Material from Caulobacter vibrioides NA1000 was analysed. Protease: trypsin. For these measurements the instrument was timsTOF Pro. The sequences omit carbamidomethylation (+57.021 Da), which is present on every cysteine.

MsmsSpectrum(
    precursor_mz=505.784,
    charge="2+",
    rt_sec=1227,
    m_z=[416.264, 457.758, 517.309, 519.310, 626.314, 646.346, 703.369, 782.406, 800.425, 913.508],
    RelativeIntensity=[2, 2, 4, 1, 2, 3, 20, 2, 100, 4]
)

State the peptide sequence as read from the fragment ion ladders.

A precursor at m/z 505.784 with charge 2+ means a neutral mass of 1009.553 Da.

For the y series, read from the C-terminus and start from water plus a proton (19.018):
y ion 416.264: +397.246 = an unresolved gap
y ion 517.309: +101.045 = T
y ion 646.346: +129.037 = E
y ion 703.369: +57.023 = G
y ion 800.425: +97.056 = P
y ion 913.508: +113.083 = L/I
Whole peptide (MH+) minus the last y ion: 97.05 = P

That gives PLPGET[397.246 Da]; these steps do not settle the rest. Mass does not tell L from I, so L stands for either.

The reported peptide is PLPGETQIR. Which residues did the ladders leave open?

QIR weighs 397.244, for the gap of 397.246.
Whole peptide: calculated 1009.556 Da, measured 1009.553.

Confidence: 99%
Peaks accounted for:
416.264,y3
517.309,y4
626.314,internal PGETQI
646.346,y5
703.369,y6
782.406,y7-H2O
800.425,y7
913.508,y8